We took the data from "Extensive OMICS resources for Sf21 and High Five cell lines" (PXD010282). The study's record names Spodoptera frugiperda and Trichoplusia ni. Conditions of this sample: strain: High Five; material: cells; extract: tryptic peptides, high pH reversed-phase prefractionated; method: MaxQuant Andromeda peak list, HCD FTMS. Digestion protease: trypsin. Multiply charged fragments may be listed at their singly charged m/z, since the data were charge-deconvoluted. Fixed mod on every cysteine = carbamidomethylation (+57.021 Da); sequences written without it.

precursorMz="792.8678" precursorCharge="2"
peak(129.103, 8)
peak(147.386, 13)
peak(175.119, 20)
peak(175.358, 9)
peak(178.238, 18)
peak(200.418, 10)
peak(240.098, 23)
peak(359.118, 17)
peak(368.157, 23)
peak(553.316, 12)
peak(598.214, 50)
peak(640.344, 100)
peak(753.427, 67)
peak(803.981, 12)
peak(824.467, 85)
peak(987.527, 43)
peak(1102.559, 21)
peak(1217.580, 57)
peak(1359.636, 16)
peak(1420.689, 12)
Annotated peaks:
175.119 y1 +R
553.316 y4 +SYK
640.344 y5 +S
753.427 y6 +I
824.467 y7 +A
987.527 y8 +Y
1102.559 y9 +D
1217.580 y10 +D
240.098 b2 +[-17.0265]-QQ
368.157 b3 +Q
598.214 b5 +DD
359.118 internal QDD
Match: [-17.0265]-QQQDDYAISSYKR
Estimated probability: 0.99
Not ruled out: -
Modifications: cyclisation to pyroglutamate on the N-terminus; Elemental formula: C68H101N19O25; Monoisotopic mass: 1583.7216 Da; Precursor error: -0.3 ppm; Explained intensity: 84%; Cleavages seen: 9 of 12; Order taken from the database: Q1-Q2, S10-K12